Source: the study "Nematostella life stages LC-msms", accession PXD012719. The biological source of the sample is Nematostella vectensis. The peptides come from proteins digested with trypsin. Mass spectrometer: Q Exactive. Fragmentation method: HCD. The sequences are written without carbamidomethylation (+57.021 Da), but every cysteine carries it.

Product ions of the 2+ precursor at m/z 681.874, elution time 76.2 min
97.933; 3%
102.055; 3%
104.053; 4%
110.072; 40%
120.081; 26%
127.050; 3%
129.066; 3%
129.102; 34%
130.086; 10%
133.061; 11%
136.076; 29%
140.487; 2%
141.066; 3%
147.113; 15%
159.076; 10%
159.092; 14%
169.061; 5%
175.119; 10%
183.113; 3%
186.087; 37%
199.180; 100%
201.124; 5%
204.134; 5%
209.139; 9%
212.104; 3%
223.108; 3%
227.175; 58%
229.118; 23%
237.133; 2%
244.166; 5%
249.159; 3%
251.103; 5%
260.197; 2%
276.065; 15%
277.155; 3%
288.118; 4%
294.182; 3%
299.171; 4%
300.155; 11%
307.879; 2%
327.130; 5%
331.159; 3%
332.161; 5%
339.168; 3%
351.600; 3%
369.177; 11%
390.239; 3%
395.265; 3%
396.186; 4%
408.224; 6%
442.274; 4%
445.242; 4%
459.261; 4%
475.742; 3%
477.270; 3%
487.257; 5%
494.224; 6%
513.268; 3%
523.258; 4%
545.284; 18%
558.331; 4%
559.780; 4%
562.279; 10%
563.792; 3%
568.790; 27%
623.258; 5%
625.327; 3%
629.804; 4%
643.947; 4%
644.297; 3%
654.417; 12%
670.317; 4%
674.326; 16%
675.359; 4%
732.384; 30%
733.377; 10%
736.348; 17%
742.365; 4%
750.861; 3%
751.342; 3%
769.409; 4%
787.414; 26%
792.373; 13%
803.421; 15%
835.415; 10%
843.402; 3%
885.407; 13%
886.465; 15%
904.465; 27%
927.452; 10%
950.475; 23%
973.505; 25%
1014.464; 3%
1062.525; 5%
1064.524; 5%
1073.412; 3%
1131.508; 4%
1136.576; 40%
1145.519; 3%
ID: IIYSVLEHNFK - 0.99
Calculated mass: 1361.7343 Da
Intensity explained: 49%
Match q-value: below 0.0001
Source protein: Glycine--tRNA ligase (NEMVEDRAFT_v1g162025, A7RRU7)
Organism: Nematostella vectensis
Precursor neutral mass: 1361.733 Da
Ions assigned:
a2 199.180
b2 227.175
y9 1136.576
imm. H 110.072
y1-H2O 129.102
imm. Y 136.076
y9^2+ 568.790
imm. F 120.081
y6 787.414
y8 973.505
y4 545.284
y5 674.326
y1 147.113
y1-NH3 130.086
y3 408.224
int. YS 251.103
y8^2+ 487.257
b4-H2O 459.261
y9-H2O^2+ 559.780
b5-H2O 558.331
y6-H2O 769.409
int. YS-CO 223.108
y2-NH3 277.155
imm. E 102.055
b3 390.239
y10^2+ 625.327
b4 477.270
y2 294.182